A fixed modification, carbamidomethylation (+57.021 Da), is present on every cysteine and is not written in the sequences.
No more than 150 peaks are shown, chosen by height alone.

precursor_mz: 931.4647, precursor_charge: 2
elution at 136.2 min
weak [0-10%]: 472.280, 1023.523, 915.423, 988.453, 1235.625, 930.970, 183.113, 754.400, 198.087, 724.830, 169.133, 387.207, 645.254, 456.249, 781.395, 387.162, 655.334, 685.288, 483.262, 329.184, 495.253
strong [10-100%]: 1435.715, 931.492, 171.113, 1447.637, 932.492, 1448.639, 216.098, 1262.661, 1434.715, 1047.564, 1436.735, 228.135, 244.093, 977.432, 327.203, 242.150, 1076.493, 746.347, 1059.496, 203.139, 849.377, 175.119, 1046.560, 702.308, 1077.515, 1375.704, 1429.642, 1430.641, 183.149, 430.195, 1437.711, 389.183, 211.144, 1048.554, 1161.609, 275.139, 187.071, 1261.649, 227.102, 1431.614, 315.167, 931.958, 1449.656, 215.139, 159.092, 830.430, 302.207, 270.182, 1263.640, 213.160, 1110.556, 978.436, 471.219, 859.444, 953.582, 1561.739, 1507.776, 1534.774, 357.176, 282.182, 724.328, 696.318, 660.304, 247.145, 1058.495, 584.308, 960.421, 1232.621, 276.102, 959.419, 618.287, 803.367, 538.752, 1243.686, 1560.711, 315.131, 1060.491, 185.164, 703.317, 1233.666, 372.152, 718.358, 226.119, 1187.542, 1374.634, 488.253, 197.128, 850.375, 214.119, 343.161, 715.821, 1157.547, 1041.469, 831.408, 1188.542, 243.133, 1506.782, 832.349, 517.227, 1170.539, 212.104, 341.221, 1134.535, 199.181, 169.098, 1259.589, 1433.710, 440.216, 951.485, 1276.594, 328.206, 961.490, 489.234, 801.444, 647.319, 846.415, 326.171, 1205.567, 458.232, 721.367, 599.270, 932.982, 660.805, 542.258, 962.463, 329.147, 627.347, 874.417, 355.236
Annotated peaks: b2-H2O = 198.087; y2 = 203.139; b2 = 216.098; int(GAV) = 228.135; int(AGI) = 242.150; int(DAG) = 244.093; int(GIV) = 270.182; y3 = 302.207; int(QDA) = 315.131; b3 = 315.167; int(NVD) = 329.147; int(AGIV) = 341.221; int(VQD) = 343.161; int(DAGI) = 357.176; int(QDAG) = 372.152; b4 = 430.195; a5 = 489.234; b5 = 517.227; b7-NH3 = 685.288; b7 = 702.308; b7 isotope = 703.317; b8-NH3 = 832.349; b8 = 849.377; b8 isotope = 850.375; b10-H2O = 959.419; b10-NH3 = 960.421; b10 = 977.432; b10 isotope = 978.436; b11-H2O = 1058.495; b11 = 1076.493; b12-NH3 = 1187.542; b12-NH3 isotope = 1188.542; b15-H2O = 1429.642; b15-H2O isotope = 1430.641; b15 = 1447.637; b15 isotope = 1448.639; b16 = 1560.711
Sequence: TNVDSGQFGAVQDAGIVAL
Confidence in the match: confident, 99%
Not ruled out: none
PTMs: none
Monoisotopic mass: 1860.9218 Da
Precursor mass error: -3.7 ppm
Bond coverage: 11 of 18
Protein: LL-diaminopimelate aminotransferase (dapL, O66630)
Protein positions: 266-284
Organism: Aquifex aeolicus
Observed mass: 1860.915 Da

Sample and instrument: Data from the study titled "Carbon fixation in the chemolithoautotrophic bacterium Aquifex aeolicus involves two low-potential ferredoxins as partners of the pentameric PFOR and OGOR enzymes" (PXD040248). organism=Aquifex aeolicus. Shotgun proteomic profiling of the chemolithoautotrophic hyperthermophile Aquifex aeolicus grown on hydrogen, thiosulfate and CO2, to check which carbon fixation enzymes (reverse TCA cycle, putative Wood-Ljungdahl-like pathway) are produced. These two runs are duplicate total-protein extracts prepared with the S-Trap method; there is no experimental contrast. Sample details: strain: VF5; material: cells; medium: SME mineral medium with thiosulfate under H2/CO2; time: late exponential phase; extract: total protein extract (5% SDS), S-Trap digestion. Digest: trypsin. Note that the data were acquired on Q Exactive with HCD fragmentation.